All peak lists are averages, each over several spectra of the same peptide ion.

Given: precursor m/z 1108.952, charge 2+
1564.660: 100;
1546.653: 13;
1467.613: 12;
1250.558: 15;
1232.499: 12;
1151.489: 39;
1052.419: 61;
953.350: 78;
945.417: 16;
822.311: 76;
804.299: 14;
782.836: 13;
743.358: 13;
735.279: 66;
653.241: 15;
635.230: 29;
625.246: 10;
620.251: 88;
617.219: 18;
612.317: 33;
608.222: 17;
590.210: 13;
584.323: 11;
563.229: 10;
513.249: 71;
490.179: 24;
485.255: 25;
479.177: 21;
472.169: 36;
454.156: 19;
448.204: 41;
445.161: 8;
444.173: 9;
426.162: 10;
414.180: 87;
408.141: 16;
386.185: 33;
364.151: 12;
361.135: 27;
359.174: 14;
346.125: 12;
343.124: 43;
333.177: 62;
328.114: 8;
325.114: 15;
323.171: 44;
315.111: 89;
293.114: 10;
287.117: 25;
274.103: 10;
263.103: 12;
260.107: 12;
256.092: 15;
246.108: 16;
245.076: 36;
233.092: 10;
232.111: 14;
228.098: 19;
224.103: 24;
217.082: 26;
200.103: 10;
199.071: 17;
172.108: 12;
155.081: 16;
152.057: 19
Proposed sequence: SGTDEYPGC(+57.02)VVVMSN(+0.98)GDDGEK
P(correct): 0.99
Molecular formula: C89H137N23O39S2
Matched intensity: 77%
Bonds covered: 15 of 20
Order not shown by the fragments: S1-T3, G8-C9, G19-K21
Assignments: {"155.08": "int. PG", "199.07": "int. TD-H2O", "217.08": "int. TD", "228.10": "b3-H2O", "232.11": "int. C(+57.02)V-CO", "245.08": "int. DE", "246.11": "b3", "256.09": "int. GTD-H2O", "260.11": "int. C(+57.02)V", "274.10": "int. GTD", "293.11": "int. EY", "315.11": "int. PGC(+57.02)", "328.11": "int. TDE-H2O", "333.18": "y3", "343.12": "b4-H2O", "346.13": "int. TDE", "359.17": "int. C(+57.02)VV", "361.14": "b4", "408.14": "int. DEY", "414.18": "int. PGC(+57.02)V", "448.20": "y4", "472.17": "b5-H2O", "490.18": "b5", "513.25": "int. PGC(+57.02)VV", "563.23": "y5", "612.32": "int. PGC(+57.02)VVV", "620.25": "y6", "625.25": "a6", "635.23": "b6-H2O", "653.24": "b6", "735.28": "y7", "782.84": "y15++", "804.30": "y8-H2O", "822.31": "y8", "953.35": "y9", "1052.42": "y10", "1151.49": "y11", "1250.56": "y12", "1467.61": "y14", "1546.65": "y15-H2O", "1564.66": "y15"}

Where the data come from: The analysed material came from Escherichia coli. Peptides were fragmented with HCD.